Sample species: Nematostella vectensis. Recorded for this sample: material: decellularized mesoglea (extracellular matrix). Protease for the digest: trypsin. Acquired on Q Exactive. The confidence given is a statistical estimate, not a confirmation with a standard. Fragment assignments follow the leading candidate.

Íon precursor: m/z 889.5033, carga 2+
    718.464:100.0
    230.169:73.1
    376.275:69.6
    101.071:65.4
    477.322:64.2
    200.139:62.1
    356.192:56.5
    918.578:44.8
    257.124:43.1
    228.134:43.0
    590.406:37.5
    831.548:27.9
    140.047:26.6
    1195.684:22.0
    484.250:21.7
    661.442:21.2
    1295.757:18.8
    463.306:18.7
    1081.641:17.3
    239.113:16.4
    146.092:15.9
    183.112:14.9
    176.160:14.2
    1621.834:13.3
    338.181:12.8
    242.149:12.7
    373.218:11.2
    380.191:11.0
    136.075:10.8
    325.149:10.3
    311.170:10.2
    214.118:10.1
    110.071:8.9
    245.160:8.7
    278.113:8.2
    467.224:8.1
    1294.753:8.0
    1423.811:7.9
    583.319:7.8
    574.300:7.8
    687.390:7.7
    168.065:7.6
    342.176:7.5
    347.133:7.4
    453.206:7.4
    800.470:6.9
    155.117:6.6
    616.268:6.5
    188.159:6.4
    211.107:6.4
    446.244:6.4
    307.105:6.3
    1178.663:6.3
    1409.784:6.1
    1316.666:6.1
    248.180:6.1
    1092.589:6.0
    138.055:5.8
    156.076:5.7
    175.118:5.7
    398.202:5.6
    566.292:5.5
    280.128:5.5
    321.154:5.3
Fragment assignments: 376.275 y1 | 477.322 y2 | 590.406 y3 | 661.442 y4 | 718.464 y5 | 831.548 y6 | 918.578 y7 | 1081.641 y8 | 1195.684 y9 | 1294.753 y10 | 228.134 b2 | 356.192 b3 | 484.250 b4 | 583.319 b5 | 1178.663 y9-NH3 | 211.107 b2-NH3 | 338.181 b3-H2O | 467.224 b4-NH3 | 566.292 b5-NH3 | 200.139 a2 | 214.118 internal-VN | 242.149 internal-LQ | 257.124 internal-QQ | 278.113 internal-NY | 342.176 internal-QVN | 101.071 immonium Q | 136.075 immonium Y | 230.169 tag ion
Proposed sequence: NLQQVNYSIGALTK[TMT6plex]
Conf.: 0.99
Lower-ranked matches: none found
Modifications: a TMT 6/10/11-plex tag on K14; Chemical formula: C76[13C]4H133N20[15N]O24; Monoisotopic mass: 1776.9937 Da; Precursor mass error: -0.9 ppm; Explained intensity: 72%; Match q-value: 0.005; Stretches of unproven order: N1-L2